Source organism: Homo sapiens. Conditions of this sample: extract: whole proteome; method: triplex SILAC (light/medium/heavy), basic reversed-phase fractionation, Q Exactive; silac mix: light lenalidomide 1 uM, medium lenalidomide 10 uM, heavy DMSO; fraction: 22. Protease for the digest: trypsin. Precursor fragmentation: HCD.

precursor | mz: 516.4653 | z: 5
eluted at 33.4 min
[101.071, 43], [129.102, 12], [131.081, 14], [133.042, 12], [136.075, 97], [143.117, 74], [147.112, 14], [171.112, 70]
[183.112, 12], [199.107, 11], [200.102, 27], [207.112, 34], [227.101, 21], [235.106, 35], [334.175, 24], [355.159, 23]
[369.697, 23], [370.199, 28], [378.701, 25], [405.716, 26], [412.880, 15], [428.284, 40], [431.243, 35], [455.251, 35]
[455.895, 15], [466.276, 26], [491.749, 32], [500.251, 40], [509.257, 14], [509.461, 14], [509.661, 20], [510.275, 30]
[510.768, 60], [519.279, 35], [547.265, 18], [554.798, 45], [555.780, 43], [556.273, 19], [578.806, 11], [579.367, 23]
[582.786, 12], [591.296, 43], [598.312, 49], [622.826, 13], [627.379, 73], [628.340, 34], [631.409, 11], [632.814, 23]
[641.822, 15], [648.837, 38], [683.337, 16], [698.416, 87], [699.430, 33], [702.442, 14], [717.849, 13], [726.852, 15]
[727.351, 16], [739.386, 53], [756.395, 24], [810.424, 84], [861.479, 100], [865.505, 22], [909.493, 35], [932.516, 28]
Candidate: VREDKQPEQATTSAQVAC[Carbamidomethyl]LYRK, probability 0.99
Modifications: carbamidomethylation on C18
Molecular formula: C108H180N34O37S
Calculated monoisotopic mass: 2577.2969 Da
Matched intensity: 61%
Backbone bonds with an ion: 14 of 21
Protein: DNA ligase 1 (LIG1, P18858)
Residues: 878-899
Measured neutral mass: 2577.290 Da
Order not shown by the fragments: V1-K5, P7-E8, C18-L19, Y20-R21
Interpreted peaks:
[101.071, 43] [imm Q], [129.102, 12] [y1-H2O], [131.081, 14] [unassigned], [133.042, 12] [imm C(cam)], [136.075, 97] [imm Y], [143.117, 74] [int VA-CO], [147.112, 14] [y1], [171.112, 70] [int VA]
[183.112, 12] [unassigned], [199.107, 11] [int PE-CO], [200.102, 27] [int QA], [207.112, 34] [unassigned], [227.101, 21] [int PE], [235.106, 35] [unassigned], [334.175, 24] [unassigned], [355.159, 23] [int QPE]
[369.697, 23] [b6-H2O++], [370.199, 28] [y5++], [378.701, 25] [b6++], [405.716, 26] [y6++], [412.880, 15] [unassigned], [428.284, 40] [unassigned], [431.243, 35] [unassigned], [455.251, 35] [y7++]
[455.895, 15] [unassigned], [466.276, 26] [y3], [491.749, 32] [b8++], [500.251, 40] [unassigned], [509.257, 14] [unassigned], [509.461, 14] [unassigned], [509.661, 20] [unassigned], [510.275, 30] [unassigned]
[510.768, 60] [y8-NH3++], [519.279, 35] [y8++], [547.265, 18] [b9-NH3++], [554.798, 45] [y9++], [555.780, 43] [b9++], [556.273, 19] [unassigned], [578.806, 11] [unassigned], [579.367, 23] [unassigned]
[582.786, 12] [b10-NH3++], [591.296, 43] [b10++], [598.312, 49] [y10++], [622.826, 13] [unassigned], [627.379, 73] [unassigned], [628.340, 34] [b5], [631.409, 11] [unassigned], [632.814, 23] [b11-H2O++]
[641.822, 15] [b11++], [648.837, 38] [y11++], [683.337, 16] [b12-H2O++], [698.416, 87] [unassigned], [699.430, 33] [unassigned], [702.442, 14] [unassigned], [717.849, 13] [unassigned], [726.852, 15] [b13-H2O++]
[727.351, 16] [b13-NH3++], [739.386, 53] [y5], [756.395, 24] [b6], [810.424, 84] [y6], [861.479, 100] [unassigned], [865.505, 22] [unassigned], [909.493, 35] [y7], [932.516, 28] [unassigned]